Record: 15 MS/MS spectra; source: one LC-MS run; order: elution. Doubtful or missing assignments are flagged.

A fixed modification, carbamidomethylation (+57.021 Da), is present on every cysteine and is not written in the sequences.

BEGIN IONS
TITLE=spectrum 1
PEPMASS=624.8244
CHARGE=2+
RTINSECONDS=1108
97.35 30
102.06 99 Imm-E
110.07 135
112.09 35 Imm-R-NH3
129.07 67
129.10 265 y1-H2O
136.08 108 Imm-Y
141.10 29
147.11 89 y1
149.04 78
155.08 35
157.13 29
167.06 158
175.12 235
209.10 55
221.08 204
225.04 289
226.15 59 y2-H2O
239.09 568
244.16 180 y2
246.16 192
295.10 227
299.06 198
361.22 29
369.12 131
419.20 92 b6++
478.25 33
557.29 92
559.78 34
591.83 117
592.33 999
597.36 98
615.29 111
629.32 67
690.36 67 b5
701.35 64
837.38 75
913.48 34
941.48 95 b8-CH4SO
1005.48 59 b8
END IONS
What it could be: {"RLYEQM(ox)PAPK": "90%"}
Backbone bonds with an ion: 4 of 9
Observed mass: 1247.634 Da

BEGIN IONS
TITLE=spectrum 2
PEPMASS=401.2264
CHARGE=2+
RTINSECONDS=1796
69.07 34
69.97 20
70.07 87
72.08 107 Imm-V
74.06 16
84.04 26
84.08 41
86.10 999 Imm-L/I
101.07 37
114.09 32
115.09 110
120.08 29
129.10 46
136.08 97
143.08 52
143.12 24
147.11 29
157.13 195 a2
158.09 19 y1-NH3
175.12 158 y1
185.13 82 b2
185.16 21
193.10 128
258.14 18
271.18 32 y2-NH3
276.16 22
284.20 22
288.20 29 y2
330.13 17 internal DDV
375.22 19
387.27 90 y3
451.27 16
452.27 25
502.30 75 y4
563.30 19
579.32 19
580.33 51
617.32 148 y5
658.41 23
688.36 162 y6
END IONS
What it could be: {"IADDVLR": "99%"}
Backbone bonds with an ion: 6 of 6
Observed mass: 800.438 Da

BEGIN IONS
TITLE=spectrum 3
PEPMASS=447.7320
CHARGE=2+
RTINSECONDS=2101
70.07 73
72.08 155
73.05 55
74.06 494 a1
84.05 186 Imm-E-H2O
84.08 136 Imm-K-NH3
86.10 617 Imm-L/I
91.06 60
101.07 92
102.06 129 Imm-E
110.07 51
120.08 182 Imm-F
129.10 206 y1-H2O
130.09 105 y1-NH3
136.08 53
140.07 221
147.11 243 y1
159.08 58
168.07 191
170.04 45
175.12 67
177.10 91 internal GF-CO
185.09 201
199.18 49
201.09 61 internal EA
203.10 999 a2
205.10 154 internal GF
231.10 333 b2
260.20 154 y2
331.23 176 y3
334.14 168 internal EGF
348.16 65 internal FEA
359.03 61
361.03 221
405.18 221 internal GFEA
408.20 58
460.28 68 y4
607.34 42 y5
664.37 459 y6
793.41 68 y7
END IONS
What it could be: {"TEGFEALK": "99%"}
Backbone bonds with an ion: 7 of 7
Observed mass: 893.449 Da

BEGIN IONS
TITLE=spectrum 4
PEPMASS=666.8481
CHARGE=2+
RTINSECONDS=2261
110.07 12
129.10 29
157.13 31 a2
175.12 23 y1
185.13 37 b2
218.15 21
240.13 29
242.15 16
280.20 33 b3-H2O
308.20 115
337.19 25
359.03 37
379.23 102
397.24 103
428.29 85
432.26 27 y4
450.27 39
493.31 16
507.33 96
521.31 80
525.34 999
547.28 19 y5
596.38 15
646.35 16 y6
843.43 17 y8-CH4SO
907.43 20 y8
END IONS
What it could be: {"ALLQNM(ox)VDGVTR": "90%"}
Backbone bonds with an ion: 6 of 11
Observed mass: 1331.682 Da

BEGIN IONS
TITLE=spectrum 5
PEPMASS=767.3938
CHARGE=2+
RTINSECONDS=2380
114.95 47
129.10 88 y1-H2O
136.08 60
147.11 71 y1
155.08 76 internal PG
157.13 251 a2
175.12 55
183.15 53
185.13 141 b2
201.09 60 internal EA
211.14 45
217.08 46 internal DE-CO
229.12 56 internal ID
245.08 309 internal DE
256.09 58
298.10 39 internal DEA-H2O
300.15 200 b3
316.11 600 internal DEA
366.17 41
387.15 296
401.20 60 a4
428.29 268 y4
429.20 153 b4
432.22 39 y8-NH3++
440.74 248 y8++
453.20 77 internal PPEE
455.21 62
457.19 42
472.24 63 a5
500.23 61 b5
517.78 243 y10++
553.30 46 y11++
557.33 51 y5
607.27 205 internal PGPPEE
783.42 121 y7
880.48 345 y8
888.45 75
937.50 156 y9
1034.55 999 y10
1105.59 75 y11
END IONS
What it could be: {"AIDEAPGPPEEPALK": "99%"}
Backbone bonds with an ion: 10 of 14
Observed mass: 1532.773 Da

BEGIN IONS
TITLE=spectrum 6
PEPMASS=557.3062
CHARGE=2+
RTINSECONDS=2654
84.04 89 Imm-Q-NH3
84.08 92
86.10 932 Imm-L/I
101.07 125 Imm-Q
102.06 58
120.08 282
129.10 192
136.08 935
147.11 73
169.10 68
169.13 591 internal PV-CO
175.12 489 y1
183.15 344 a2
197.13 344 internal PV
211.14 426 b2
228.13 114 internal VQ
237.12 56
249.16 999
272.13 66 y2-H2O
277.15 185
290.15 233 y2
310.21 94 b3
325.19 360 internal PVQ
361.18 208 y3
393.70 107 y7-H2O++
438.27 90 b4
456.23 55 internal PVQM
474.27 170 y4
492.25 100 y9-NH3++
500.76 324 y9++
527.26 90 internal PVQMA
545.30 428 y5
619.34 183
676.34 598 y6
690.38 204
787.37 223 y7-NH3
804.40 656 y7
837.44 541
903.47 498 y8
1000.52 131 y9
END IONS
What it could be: {"LPVQMAIADR": "99%"}
Backbone bonds with an ion: 9 of 9
Observed mass: 1112.598 Da

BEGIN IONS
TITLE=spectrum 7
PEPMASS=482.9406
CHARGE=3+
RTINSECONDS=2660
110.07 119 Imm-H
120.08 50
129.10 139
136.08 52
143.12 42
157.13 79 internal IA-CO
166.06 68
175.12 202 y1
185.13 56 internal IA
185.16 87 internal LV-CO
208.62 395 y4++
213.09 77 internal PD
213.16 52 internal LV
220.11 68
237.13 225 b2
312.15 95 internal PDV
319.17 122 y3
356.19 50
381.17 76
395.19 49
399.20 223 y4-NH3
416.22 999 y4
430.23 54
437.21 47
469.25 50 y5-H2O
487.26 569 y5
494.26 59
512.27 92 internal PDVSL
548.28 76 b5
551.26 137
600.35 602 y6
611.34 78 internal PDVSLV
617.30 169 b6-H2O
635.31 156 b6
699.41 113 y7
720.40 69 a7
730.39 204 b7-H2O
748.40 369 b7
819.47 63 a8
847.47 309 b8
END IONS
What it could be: {"VHPDVSLVIAPGSR": "99%"}
Backbone bonds with an ion: 9 of 13
Observed mass: 1445.800 Da

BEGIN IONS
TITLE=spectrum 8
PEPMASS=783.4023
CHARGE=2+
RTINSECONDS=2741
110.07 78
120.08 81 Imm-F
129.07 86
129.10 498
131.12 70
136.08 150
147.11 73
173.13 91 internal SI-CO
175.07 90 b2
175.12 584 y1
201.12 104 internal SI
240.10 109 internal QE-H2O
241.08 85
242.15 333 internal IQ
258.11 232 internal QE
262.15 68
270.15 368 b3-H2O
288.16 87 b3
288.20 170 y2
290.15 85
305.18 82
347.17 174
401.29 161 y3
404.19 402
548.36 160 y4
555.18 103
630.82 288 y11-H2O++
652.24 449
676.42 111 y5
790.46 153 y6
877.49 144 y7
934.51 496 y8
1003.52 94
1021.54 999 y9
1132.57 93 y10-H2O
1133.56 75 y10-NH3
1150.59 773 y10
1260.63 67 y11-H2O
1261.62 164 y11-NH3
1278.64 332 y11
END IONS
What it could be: {"SSIQESGSNQFLIR": "99%"}
Backbone bonds with an ion: 12 of 13
Observed mass: 1564.790 Da

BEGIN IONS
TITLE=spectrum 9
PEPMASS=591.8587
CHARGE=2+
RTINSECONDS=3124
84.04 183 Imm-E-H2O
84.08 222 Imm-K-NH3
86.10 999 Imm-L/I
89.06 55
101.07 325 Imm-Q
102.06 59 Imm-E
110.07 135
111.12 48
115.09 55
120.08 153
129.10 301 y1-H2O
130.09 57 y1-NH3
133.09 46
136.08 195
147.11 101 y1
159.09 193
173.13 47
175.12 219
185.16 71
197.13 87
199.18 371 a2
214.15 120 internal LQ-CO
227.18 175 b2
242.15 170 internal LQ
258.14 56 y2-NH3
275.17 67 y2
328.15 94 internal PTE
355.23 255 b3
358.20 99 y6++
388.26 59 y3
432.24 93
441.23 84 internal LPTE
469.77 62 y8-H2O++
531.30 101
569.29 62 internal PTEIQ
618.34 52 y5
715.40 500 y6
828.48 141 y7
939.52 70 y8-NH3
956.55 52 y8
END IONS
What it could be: {"LLQLPTEIQK": "99%"}
Backbone bonds with an ion: 7 of 9
Observed mass: 1181.703 Da

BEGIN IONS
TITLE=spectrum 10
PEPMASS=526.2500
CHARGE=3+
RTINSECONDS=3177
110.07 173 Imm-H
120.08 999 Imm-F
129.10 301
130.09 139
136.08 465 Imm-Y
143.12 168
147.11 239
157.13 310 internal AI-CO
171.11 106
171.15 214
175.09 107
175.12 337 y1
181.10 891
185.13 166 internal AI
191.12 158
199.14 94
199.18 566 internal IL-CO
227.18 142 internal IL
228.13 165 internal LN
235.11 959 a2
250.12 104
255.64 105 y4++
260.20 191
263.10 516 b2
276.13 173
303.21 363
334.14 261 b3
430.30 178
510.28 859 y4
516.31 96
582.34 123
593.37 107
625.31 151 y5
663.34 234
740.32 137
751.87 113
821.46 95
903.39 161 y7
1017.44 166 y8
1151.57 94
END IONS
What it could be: {"DFAILNYDDPHTR": "99%"}
Backbone bonds with an ion: 7 of 12
Observed mass: 1575.728 Da

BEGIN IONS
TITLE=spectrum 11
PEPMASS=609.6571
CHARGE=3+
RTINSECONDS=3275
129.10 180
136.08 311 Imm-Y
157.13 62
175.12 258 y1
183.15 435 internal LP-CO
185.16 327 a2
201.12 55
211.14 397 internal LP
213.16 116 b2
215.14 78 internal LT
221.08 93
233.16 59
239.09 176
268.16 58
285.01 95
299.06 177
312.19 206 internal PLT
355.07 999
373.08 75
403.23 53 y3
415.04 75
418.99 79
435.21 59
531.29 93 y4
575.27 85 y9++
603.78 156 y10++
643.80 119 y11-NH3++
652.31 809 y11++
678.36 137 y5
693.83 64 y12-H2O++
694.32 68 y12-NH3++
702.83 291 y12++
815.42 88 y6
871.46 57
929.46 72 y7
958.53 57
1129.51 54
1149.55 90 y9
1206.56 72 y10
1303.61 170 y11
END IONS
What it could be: {"VLPLTPGGYNHFQLDR": "99%"}
Backbone bonds with an ion: 11 of 15
Observed mass: 1825.949 Da

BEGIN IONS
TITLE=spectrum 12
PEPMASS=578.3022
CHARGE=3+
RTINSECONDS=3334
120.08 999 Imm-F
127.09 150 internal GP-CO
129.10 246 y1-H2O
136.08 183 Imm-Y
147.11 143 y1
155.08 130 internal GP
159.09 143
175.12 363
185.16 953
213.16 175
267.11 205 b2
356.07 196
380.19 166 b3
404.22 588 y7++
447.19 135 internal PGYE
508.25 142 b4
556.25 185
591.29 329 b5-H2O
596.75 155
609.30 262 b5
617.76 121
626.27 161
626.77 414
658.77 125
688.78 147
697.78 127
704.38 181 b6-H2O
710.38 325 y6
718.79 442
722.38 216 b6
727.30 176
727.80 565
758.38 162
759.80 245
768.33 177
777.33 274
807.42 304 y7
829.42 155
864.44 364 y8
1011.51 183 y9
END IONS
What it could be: {"EHLQTLFGPGYELTK": "99%"}
Backbone bonds with an ion: 9 of 14
Observed mass: 1731.885 Da

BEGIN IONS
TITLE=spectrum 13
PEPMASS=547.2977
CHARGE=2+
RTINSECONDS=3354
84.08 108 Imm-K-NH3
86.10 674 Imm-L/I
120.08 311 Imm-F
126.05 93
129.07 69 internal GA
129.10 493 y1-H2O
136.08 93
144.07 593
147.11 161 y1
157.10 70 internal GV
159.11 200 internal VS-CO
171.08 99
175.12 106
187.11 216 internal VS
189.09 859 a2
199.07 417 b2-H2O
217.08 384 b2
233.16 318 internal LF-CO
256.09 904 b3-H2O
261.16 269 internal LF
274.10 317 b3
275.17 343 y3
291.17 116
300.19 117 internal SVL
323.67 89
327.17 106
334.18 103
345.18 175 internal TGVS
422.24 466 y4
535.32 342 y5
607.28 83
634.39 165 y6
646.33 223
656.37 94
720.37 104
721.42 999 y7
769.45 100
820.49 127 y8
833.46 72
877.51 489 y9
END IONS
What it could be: {"DTGVSVLFGAK": "99%"}
Backbone bonds with an ion: 8 of 10
Observed mass: 1092.581 Da

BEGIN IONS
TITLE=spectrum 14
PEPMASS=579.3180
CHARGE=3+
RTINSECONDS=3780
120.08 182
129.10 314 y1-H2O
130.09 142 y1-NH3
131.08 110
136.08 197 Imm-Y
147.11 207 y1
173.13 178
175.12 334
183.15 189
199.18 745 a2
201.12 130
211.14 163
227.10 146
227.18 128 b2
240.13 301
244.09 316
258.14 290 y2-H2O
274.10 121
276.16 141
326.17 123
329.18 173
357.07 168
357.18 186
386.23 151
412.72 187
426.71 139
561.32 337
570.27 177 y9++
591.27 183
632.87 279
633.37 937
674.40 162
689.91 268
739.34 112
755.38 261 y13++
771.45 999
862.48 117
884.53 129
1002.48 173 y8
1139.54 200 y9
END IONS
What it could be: {"IIGSILHDYYTAIEK": "90%"}
Backbone bonds with an ion: 4 of 14
Observed mass: 1734.932 Da

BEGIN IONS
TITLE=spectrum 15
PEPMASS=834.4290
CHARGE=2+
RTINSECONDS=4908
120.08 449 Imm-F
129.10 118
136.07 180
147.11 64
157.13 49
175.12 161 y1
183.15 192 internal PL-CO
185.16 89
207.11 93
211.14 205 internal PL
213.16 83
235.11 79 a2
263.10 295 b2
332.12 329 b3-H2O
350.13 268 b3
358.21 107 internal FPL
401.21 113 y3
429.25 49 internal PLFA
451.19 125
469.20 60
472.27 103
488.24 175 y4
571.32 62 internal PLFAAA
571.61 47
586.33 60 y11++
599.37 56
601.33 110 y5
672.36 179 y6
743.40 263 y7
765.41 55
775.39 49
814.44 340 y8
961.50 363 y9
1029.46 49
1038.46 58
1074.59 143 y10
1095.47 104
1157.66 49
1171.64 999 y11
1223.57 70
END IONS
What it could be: {"FDSFPLFAAALSPER": "50%", "FDSFPIFAAALSPER": "50%"}
These differ only by I and L, which have the same mass.
Observed mass: 1666.843 Da

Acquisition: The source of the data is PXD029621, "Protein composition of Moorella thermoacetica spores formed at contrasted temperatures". Sample source (organism): Moorella thermoacetica ATCC 39073. The sample: strain: ATCC 39073; material: spores; treatment: sporulation at 55 °C; medium: meat liver agar; extract: total spore protein extract. The proteins had been digested by trypsin. Measured on Exactive Plus (HCD).